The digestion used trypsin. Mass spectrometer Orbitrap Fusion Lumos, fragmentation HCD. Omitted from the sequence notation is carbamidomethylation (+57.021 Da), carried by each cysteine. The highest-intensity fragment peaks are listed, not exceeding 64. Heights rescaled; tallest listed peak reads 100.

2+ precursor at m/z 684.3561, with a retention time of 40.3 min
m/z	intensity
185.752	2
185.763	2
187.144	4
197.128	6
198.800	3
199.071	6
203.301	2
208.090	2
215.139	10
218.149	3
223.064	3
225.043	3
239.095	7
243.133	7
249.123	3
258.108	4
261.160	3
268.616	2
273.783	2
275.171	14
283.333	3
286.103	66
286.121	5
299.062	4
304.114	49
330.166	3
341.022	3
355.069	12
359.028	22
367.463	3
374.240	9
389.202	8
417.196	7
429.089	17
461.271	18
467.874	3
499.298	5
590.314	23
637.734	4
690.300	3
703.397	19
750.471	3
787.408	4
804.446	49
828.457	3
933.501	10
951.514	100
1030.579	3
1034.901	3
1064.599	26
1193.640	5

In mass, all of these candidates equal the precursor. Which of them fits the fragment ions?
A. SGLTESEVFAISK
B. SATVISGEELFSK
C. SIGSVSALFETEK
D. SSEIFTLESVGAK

The answer is SSEIFTLESVGAK, option D.

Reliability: almost certain, 99%
Peak assignments:
internal TL-CO	187.14
internal TL-H2O	197.13
internal TL	215.14
y2	218.15
internal EI	243.13
internal FT	249.12
internal IF	261.16
y3	275.17
b3-H2O	286.10
b3	304.11
internal SEI	330.17
y4	374.24
a4	389.20
b4	417.20
y5	461.27
y6	590.31
y7	703.40
y8	804.45
y9-H2O	933.50
y9	951.51
y10	1064.60
y11	1193.64